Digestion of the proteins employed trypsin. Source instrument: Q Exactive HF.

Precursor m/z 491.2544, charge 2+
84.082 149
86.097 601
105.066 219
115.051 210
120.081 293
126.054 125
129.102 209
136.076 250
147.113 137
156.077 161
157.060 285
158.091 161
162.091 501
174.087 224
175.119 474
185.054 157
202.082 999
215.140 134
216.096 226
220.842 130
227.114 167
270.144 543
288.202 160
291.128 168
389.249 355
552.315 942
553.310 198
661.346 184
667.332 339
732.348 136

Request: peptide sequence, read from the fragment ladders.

A precursor at m/z 491.2544 with charge 2+ means a neutral mass of 980.494 Da.

y-ion ladder, read starting at the C-terminus, from H2O plus a proton (19.018):
y1 175.119: +156.101 = R
y2 288.202: +113.083 = L/I
y3 389.249: +101.047 = T
y4 552.315: +163.066 = Y
y5 667.332: +115.017 = D
From the final y ion to the full peptide (MH+): 314.17 = a gap that could be K + W

These steps get as far as (314.17 Da)DYTLR, leaving the gaps open. Leu and Ile weigh the same, so both are written L.

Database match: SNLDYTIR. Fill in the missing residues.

314.17 Da is SNL, whose residues add up to 314.159.
Peptide mass: 980.493 Da (calculated).

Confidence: confident, 99%
Peak annotations:
175.119: y1
288.202: y2
389.249: y3
552.315: y4
667.332: y5
202.082: b2
158.091: y1-NH3
185.054: b2-NH3
174.087: a2
215.140: internal-TI
86.097: imm L/I
136.076: imm Y